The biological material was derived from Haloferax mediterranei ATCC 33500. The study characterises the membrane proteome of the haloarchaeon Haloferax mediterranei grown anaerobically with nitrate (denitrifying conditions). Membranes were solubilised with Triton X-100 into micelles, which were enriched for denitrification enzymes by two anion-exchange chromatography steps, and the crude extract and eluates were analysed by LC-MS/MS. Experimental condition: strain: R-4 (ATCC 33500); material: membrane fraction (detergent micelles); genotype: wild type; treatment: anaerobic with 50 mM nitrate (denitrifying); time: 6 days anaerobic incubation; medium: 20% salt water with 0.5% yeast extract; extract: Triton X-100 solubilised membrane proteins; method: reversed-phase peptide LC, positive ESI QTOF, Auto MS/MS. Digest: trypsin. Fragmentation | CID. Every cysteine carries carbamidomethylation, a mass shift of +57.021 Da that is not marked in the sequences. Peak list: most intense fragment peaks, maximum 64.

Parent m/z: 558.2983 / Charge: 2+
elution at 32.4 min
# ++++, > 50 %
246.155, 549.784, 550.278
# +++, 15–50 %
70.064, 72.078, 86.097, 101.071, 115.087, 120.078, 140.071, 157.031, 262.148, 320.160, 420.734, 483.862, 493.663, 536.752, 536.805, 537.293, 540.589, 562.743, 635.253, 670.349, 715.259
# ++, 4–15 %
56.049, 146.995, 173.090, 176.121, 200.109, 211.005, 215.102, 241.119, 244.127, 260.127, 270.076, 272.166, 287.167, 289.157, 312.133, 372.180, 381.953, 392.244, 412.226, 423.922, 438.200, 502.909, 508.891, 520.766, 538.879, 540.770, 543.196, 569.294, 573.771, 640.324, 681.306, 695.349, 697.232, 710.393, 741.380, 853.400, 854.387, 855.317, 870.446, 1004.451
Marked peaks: -
ID: unidentified
Precursor neutral mass: 1114.582 Da